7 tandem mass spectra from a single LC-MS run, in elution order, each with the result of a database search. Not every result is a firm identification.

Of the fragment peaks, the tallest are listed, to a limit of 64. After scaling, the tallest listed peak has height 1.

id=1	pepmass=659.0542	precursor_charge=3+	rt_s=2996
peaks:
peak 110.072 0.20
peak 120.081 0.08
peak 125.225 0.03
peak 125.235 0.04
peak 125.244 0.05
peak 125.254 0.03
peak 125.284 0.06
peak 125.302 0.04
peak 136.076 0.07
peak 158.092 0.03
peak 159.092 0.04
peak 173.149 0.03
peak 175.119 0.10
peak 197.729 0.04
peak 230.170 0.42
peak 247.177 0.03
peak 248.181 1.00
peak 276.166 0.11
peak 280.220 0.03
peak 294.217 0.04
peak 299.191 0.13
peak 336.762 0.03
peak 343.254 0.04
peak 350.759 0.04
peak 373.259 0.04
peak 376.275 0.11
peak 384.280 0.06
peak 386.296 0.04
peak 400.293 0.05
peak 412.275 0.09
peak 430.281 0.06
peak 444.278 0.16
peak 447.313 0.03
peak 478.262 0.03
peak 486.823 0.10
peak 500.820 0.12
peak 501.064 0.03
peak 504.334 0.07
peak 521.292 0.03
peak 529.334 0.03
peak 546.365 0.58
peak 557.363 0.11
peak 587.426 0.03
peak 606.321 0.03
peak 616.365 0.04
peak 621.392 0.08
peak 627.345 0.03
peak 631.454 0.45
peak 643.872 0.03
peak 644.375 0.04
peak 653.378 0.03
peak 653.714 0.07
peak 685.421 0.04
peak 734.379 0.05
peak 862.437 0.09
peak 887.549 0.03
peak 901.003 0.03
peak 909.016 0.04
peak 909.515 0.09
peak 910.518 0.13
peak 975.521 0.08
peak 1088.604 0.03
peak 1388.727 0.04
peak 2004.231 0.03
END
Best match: (+229.16)-K(+229.16)WNLLQQQTTTR [confident, 99%]
Precursor error: -0.4 ppm
Measured neutral mass: 1974.141 Da
Order taken from the database: W2-N3
Interpreted peaks:
y1-NH3	158.092
imm(W)	159.092
y1	175.119
cleaved tag	230.170
y2	276.166
b1++	294.217
b3++	444.278
y4	478.262
b4++	500.820
b5++	557.363
b1	587.426
y5	606.321
b6++	621.392
precursor-NH3+++	653.378
b7++	685.421
y6	734.379
y7	862.437
b3	887.549
y8	975.521
y9	1088.604
y11	1388.727

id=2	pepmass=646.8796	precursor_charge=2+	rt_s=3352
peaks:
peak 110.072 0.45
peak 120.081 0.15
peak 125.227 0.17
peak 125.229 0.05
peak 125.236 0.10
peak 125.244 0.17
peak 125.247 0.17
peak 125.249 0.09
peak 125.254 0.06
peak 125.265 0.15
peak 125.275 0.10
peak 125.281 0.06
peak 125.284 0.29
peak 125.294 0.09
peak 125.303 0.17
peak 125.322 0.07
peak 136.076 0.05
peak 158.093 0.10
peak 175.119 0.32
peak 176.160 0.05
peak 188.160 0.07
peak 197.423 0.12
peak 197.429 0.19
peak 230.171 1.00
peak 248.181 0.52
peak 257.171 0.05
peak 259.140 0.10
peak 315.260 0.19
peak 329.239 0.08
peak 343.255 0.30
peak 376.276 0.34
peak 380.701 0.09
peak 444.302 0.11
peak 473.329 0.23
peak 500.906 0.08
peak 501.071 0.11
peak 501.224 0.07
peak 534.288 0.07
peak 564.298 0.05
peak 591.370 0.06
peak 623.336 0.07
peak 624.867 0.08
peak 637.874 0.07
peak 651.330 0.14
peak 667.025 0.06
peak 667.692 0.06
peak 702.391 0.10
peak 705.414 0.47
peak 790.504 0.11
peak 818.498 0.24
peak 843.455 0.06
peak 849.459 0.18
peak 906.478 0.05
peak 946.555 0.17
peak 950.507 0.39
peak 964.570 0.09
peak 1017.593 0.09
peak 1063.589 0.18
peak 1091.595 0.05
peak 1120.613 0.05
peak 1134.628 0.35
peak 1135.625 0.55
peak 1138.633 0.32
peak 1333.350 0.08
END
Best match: (+229.16)-LTFGGIQATR [confident, 99%]
Precursor error: -0.4 ppm
Measured neutral mass: 1291.745 Da
Order taken from the database: none
Interpreted peaks:
imm(F)	120.081
y1-NH3	158.093
y1	175.119
cleaved tag	230.171
y2-NH3	259.140
a1	315.260
b1	343.255
b2	444.302
b3	591.370
precursor-H2O++	637.874
y7	702.391
b5	705.414
a6	790.504
b6	818.498
y8	849.459
b7	946.555
y9	950.507
b8	1017.593

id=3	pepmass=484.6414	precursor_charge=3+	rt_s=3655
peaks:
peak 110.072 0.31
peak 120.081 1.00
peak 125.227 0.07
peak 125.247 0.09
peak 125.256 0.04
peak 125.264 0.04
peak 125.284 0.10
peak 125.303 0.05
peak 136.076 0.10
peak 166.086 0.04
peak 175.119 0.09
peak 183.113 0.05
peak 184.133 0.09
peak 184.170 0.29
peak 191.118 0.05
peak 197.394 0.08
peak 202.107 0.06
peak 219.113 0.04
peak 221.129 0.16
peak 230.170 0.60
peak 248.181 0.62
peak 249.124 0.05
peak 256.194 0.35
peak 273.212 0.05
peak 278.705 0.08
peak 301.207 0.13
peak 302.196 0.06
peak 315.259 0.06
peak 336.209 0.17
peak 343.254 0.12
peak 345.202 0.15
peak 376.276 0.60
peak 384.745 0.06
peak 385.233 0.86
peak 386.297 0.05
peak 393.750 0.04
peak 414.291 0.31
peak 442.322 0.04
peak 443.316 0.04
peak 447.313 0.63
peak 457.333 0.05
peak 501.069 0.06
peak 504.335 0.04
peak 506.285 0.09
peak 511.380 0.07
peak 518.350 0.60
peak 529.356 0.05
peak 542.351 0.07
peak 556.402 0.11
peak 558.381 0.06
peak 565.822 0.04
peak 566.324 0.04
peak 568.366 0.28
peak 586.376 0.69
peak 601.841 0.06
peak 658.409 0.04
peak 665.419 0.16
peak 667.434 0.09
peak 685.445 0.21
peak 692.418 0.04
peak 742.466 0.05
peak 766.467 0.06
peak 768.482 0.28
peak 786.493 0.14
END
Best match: (+229.16)-ALATVTFAAK(+229.16) selected as M+1 [confident, 99%]
Measured neutral mass: 1450.902 Da (M+1 peak)
Order taken from the database: A3-T4
Interpreted peaks:
imm(F)	120.081
internal-FA-CO	191.118
internal-FA	219.113
internal-TF-CO	221.129
cleaved tag	230.170
internal-TF	249.124
a1	273.212
b1	301.207
y1	376.276
a2	386.297
b2	414.291
y2	447.313
a3	457.333
y3	518.350
a4	558.381
b4-H2O	568.366
b4	586.376
y4	665.419
b5-H2O	667.434
b5	685.445
y5	766.467
b6-H2O	768.482
b6	786.493

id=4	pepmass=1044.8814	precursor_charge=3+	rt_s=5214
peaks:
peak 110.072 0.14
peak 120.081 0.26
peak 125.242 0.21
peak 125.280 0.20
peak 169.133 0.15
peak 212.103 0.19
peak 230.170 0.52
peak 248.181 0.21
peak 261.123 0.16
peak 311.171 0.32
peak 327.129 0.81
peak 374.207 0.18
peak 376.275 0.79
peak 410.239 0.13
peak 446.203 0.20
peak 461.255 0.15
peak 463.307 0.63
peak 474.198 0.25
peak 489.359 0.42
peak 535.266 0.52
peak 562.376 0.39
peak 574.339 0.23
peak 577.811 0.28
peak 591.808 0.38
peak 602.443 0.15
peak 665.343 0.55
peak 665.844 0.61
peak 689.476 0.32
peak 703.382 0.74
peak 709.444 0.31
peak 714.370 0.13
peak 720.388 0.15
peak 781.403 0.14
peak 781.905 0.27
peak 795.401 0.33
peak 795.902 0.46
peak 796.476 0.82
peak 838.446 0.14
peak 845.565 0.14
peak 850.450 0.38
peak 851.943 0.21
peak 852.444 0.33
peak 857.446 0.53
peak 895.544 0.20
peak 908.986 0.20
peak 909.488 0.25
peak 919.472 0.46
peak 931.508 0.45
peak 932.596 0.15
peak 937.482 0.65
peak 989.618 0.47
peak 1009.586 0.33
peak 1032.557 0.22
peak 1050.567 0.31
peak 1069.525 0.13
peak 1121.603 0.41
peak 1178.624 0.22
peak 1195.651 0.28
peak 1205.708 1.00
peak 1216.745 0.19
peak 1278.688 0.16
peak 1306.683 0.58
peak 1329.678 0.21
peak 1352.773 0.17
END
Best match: (+229.16)-SGSLEFSIAGQPN(+0.98)DFFPVNVSFVSK(+229.16) [likely, 75%] or (+229.16)-SGSLEFSIAGQPNDFFPVNVSFVSK(+229.16) selected as M+1 [unlikely, 10%]
Measured neutral mass: 3131.622 Da
Interpreted peaks, taking the likeliest candidate:
imm(F)	120.081
cleaved tag	230.170
internal-PVN	311.171
y1	376.275
internal-PVNV	410.239
b3	461.255
y2	463.307
y3	562.376
b4	574.339
b5	703.382
y4	709.444
y5	796.476
b6	850.450
y6	895.544
a7	909.488
b7-H2O	919.472
b7	937.482
y7	1009.586
b8-H2O	1032.557
b8	1050.567
b9	1121.603
b10	1178.624
y9	1205.708
a11	1278.688
b11	1306.683
y10	1352.773

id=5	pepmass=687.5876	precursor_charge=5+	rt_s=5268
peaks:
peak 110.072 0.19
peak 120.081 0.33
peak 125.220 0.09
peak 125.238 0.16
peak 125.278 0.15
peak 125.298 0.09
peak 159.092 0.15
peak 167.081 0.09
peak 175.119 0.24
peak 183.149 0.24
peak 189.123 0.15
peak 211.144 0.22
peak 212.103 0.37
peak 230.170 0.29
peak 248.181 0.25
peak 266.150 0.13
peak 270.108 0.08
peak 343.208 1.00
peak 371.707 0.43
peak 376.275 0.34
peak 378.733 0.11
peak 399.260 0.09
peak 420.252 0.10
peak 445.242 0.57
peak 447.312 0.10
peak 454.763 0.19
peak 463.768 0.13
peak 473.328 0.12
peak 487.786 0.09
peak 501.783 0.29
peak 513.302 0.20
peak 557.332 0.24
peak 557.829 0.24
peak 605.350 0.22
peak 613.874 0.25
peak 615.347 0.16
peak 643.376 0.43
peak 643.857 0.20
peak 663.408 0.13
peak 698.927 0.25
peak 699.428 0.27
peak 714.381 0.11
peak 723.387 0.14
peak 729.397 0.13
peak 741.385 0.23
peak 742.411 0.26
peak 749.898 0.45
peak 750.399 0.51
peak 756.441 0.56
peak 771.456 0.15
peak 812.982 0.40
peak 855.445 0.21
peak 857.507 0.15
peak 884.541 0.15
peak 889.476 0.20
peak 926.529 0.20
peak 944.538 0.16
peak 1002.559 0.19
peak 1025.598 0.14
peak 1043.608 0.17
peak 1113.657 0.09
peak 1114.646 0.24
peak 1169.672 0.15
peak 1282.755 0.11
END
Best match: (+229.16)-FVEHFILNGPDPNVLDAVLGQLK(+229.16)DPAR selected as M+1 [confident, 99%]
Measured neutral mass: 3432.902 Da (M+1 peak)
Order taken from the database: F1-E3, L7-N8, P10-D11, P12-N13, G20-D24, P25-A26
Interpreted peaks:
imm(H)	110.072
imm(F)	120.081
y1	175.119
internal-PN	212.103
cleaved tag	230.170
internal-GPD	270.108
y3	343.208
b4++	371.707
b5++	445.242
b6++	501.783
y8++	557.332
y8++ 13C	557.829
b3	605.350
y9++	613.874
b8++	615.347
b9++	643.857
y10++	663.408
y11++	698.927
y11++ 13C	699.428
b11-NH3++	741.385
b4	742.411
b11++	749.898
b11++ 13C	750.399
y12++	756.441
y13++	812.982
b13++	855.445
b5	889.476
b6	1002.559
y8	1113.657

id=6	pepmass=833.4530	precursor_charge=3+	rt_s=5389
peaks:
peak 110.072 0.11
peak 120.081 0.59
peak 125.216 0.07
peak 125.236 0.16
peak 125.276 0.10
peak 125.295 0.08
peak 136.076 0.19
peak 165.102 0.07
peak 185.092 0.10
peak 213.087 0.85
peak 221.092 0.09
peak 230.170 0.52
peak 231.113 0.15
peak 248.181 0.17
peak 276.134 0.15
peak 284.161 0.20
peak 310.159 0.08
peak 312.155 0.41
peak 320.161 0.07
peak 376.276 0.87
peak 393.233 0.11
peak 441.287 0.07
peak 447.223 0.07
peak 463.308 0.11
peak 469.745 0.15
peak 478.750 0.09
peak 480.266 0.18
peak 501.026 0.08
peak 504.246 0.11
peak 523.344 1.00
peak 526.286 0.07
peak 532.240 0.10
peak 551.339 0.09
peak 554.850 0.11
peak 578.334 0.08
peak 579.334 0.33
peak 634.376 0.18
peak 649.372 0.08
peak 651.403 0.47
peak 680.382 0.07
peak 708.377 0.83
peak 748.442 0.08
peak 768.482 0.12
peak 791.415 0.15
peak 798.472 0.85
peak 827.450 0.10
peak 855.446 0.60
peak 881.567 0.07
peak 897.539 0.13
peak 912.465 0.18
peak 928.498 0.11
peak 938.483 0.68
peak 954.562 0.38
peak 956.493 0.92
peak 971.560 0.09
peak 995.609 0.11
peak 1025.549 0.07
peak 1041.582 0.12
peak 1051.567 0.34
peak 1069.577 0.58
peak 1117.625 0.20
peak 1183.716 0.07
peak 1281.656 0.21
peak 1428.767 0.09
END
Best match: (+229.16)-YSVEFTLPDVYGVFQFK(+229.16) selected as M+1 [confident, 99%]
Measured neutral mass: 2497.337 Da (M+1 peak)
Order taken from the database: P8-D9
Interpreted peaks:
imm(F)	120.081
imm(Y)	136.076
internal-PD-CO	185.092
internal-PD	213.087
internal-YG	221.092
cleaved tag	230.170
internal-FQ	276.134
internal-PDV	312.155
internal-VYG	320.161
y1	376.276
b1	393.233
b2	480.266
y2	523.344
internal-PDVYG	532.240
a3	551.339
b3	579.334
y3-NH3	634.376
y3	651.403
a4	680.382
b4	708.377
y4	798.472
precursor-NH3+++	827.450
b5	855.446
y5	897.539
a6	928.498
b6-H2O	938.483
y6	954.562
b6	956.493
a7	1041.582
b7-H2O	1051.567
b7	1069.577
y7	1117.625
b9	1281.656
y10	1428.767

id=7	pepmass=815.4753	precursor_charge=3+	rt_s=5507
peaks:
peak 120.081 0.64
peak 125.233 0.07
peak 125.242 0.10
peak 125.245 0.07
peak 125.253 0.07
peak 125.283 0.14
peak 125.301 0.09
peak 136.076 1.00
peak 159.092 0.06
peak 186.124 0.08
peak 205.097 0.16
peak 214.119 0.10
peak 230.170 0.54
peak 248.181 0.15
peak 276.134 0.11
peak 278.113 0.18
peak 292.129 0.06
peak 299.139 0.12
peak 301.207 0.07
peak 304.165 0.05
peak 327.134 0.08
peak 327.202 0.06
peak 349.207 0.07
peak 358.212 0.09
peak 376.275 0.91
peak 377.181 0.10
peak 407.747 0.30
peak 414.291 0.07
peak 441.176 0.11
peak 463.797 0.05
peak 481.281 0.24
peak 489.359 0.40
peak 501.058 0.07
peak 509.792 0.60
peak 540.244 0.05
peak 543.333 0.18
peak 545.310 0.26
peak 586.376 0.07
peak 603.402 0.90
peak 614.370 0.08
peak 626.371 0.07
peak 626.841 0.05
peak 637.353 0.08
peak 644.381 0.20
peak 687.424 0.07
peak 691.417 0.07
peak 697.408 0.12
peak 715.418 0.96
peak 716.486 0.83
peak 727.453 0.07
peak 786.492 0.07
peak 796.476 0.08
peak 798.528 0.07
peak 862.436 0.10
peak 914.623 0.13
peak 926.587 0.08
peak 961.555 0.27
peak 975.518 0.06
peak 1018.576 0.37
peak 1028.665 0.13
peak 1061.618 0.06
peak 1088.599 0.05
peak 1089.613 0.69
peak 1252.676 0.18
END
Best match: (+229.16)-ALETAVFGAYYNVVINLK(+229.16) selected as M+1 [confident, 99%]
Measured neutral mass: 2443.404 Da (M+1 peak)
Order taken from the database: V6-F7
Interpreted peaks:
imm(F)	120.081
imm(Y)	136.076
internal-NV-CO	186.124
internal-FG	205.097
internal-NV	214.119
cleaved tag	230.170
internal-FGA	276.134
internal-YN	278.113
internal-GAY	292.129
internal-YY-CO	299.139
b1	301.207
internal-VFG	304.165
internal-YY	327.134
internal-VIN	327.202
y1	376.275
internal-YNV	377.181
b2	414.291
internal-YYN	441.176
y2	489.359
internal-YYNV	540.244
b3	543.333
y3-NH3	586.376
y3	603.402
b4-H2O	626.371
b4	644.381
a5	687.424
b5-H2O	697.408
b5	715.418
y4	716.486
b6-H2O	796.476
y5-NH3	798.528
y6	914.623
b7	961.555
b8	1018.576
y7	1028.665
a9	1061.618
b9	1089.613
b10	1252.676

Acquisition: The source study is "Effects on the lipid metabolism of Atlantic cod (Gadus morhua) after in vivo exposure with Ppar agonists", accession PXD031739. Sample from Gadus morhua. Enzyme: trypsin. Precursors were fragmented using HCD; instrument: Q Exactive.